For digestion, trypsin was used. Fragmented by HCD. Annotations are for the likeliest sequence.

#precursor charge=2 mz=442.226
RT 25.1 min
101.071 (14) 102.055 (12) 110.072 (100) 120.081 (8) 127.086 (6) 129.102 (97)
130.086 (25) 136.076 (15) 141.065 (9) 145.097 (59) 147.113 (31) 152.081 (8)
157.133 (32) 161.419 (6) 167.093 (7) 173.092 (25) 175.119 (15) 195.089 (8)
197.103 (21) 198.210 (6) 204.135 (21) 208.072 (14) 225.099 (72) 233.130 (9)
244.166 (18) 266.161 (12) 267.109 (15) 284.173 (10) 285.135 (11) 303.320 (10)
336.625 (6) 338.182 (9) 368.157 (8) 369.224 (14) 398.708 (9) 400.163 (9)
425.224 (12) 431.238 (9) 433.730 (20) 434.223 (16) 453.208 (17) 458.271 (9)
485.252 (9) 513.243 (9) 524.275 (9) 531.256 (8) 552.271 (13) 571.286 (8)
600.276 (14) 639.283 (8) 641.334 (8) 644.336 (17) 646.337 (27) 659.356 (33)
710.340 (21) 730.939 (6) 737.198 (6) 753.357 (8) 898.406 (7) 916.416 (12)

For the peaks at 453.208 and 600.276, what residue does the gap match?
Gap 147.068: phenylalanine (F), residue mass 147.068.

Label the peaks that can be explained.
| m/z | ion |
|---|---|
| 110.072 | immonium H |
| 129.102 | y1-H2O |
| 225.099 | b2 |
| 659.356 | y5 |
| 147.113 | y1 |
| 130.086 | y1-NH3 |
| 197.103 | a2 |
| 453.208 | b4 |
| 600.276 | b5 |
| 266.161 | y2-H2O |
| 284.173 | y2 |
| 431.238 | y3 |
| 398.708 | y6²⁺ |
| 400.163 | int DFH |
| 338.182 | b3 |
| 513.243 | int HLDF |
| 120.081 | immonium F |
| 641.334 | y5-H2O |

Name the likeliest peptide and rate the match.
1) SHLDFHK, probability 0.99